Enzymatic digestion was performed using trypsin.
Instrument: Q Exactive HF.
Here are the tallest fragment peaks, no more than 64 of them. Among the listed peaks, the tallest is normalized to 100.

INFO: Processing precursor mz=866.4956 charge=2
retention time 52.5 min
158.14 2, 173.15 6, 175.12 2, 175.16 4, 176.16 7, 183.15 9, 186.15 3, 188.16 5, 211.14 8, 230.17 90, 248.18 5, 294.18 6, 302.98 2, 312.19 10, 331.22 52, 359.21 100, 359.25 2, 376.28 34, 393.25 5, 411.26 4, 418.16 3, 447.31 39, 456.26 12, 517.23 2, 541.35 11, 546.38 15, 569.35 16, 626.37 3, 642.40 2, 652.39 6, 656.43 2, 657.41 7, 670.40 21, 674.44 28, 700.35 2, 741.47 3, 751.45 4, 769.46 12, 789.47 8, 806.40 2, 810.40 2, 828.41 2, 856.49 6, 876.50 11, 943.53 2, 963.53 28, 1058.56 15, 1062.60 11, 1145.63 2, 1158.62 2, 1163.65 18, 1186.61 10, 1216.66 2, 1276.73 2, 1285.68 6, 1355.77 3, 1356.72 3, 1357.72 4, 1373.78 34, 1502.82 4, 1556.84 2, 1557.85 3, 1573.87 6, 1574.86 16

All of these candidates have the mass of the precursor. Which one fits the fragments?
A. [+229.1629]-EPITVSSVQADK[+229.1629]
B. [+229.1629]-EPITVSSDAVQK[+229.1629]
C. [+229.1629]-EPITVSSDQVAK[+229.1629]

Answer: C

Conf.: 99%
Matched peaks:
* 376.28 = y1
* 447.31 = y2
* 546.38 = y3
* 674.44 = y4
* 789.47 = y5
* 876.50 = y6
* 963.53 = y7
* 1062.60 = y8
* 1163.65 = y9
* 1276.73 = y10
* 1373.78 = y11
* 359.21 = b1
* 456.26 = b2
* 569.35 = b3
* 670.40 = b4
* 769.46 = b5
* 856.49 = b6
* 943.53 = b7
* 1058.56 = b8
* 1186.61 = b9
* 1285.68 = b10
* 1356.72 = b11
* 359.25 = y1-NH3
* 656.43 = y4-H2O
* 657.41 = y4-NH3
* 1145.63 = y9-H2O
* 1355.77 = y11-H2O
* 652.39 = b4-H2O
* 751.45 = b5-H2O
* 331.22 = a1
* 541.35 = a3
* 642.40 = a4
* 741.47 = a5
* 1158.62 = a9
* 183.15 = internal PI-CO
* 211.14 = internal PI
* 294.18 = internal PIT-H2O
* 312.19 = internal PIT
* 411.26 = internal PITV
* 418.16 = internal SSDQ
* 230.17 = tag ion
* 1357.72 = b11 M+1